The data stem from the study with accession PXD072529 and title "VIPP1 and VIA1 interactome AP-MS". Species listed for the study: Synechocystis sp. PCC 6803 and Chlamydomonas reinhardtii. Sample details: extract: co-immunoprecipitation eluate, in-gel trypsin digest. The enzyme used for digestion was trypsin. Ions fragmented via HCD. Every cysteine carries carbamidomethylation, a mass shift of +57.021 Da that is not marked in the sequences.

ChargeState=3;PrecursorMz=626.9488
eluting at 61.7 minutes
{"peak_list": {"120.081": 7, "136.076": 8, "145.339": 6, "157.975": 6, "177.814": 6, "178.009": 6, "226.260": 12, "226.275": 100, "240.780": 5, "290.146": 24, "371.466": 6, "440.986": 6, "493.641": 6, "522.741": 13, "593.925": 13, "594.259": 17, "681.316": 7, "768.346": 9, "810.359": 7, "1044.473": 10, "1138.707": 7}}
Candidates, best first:
  VPM(+15.99)SQFEPHEYLN(+0.98)DR, probability 85%
Mods: oxidation on M3 and deamidation on N13
Chemical formula: C82H119N21O28S
Calculated mass: 1877.8254 Da
Explained intensity: 41%
Bond coverage: 6 of 14
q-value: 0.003
Source protein: Aconitate hydratase, mitochondrial (CHLRE_01g042750v5, A0A2K3E7I5)
Residues whose order the peaks leave open: P2-M3, S4-E7, P8-H9, Y11-N13, D14-R15
Peak assignments: F immonium at 120.081; Y immonium at 136.076; y2 at 290.146; y8^2 at 522.741; y14^3 at 593.925; y14^3+i at 594.259; y5 at 681.316; y12^2 at 768.346; y6 at 810.359; y8 at 1044.473